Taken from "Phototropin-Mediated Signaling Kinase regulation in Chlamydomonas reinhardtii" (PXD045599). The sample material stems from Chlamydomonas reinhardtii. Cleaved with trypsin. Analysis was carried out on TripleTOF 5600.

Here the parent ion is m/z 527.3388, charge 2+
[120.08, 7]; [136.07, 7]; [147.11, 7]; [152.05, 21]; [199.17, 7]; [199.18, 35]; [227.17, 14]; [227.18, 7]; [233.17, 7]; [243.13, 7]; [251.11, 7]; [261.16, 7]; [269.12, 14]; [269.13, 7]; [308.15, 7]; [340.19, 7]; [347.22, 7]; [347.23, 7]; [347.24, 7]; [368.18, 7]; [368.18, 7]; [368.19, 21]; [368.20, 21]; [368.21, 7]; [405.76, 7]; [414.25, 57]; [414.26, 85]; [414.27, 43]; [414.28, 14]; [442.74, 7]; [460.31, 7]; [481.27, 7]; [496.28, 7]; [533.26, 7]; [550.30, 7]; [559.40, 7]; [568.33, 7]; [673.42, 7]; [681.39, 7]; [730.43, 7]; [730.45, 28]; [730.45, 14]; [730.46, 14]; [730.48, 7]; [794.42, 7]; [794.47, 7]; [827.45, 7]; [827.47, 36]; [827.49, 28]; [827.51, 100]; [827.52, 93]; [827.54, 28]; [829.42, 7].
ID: LIPGNVISLK - 0.99
Modified residues: none
Chemical formula: C49H88N12O13
Precursor error: +3.5 ppm
Explained intensity: 35%
Bond coverage: 6 of 9
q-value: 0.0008
Measured neutral mass: 1052.663 Da
Stretches of unproven order: N5-V6, L9-K10
Annotated peaks: {"347.23": "y3", "460.31": "y4", "673.42": "y6", "730.45": "y7", "827.51": "y8", "414.26": "y8++", "227.17": "b2", "794.47": "b8", "199.18": "a2", "368.19": "internal-PGNV", "481.27": "internal-PGNVI"}